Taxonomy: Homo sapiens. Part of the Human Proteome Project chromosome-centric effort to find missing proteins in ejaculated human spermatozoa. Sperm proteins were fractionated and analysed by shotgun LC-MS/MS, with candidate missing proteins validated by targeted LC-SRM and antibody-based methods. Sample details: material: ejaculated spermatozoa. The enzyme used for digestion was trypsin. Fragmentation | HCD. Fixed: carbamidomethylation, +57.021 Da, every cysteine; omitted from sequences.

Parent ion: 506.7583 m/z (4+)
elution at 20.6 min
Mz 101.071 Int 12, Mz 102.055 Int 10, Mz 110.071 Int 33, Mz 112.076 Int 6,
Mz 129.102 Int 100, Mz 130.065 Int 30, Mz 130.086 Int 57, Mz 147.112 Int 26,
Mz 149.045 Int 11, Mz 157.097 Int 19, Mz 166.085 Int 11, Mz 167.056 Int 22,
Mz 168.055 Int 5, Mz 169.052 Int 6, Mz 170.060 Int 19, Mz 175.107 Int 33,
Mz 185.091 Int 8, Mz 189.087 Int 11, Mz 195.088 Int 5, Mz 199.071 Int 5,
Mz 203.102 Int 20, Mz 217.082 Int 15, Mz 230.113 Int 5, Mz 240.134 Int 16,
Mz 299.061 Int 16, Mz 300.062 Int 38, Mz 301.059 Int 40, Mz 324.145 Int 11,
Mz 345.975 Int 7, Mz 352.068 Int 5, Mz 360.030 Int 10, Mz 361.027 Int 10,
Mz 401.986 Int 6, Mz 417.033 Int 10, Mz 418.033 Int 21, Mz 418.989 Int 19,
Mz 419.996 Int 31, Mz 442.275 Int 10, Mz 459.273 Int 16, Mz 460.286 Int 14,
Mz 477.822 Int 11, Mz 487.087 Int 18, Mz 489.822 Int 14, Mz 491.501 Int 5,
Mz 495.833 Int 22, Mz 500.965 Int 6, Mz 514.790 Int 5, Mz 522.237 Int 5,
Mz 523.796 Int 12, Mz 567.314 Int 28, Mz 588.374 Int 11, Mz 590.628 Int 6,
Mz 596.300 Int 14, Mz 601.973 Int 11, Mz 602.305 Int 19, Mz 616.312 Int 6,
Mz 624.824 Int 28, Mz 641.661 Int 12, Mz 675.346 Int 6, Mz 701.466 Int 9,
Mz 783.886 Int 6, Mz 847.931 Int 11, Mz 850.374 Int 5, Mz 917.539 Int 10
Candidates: {"TTQKDTTDSESELKQGKK": "secure"}
Modified residues: none
Chemical formula: C82H142N24O35
Precursor mass error: -1.4 ppm
Intensity explained: 42%
Backbone bonds with an ion: 11 of 17
Source protein: Cylicin-2 (CYLC2, Q14093)
Residues: 122-139
Organism: Homo sapiens
Ions assigned: y1-H2O = 129.102, y1-NH3 = 130.086, a2 = 175.107, y11²⁺ = 624.824, y10²⁺ = 567.314, y1 = 147.112, b2 = 203.102, y8²⁺ = 459.273, y4 = 460.286, Imm-Q = 101.071, y17³⁺ = 641.661, y9²⁺ = 523.796, y5 = 588.374, y8 = 917.539, y4-H2O = 442.275, Imm-E = 102.055, y6 = 701.466, b2-H2O = 185.091, y12²⁺ = 675.346, y11-NH3²⁺ = 616.312, y9-H2O²⁺ = 514.790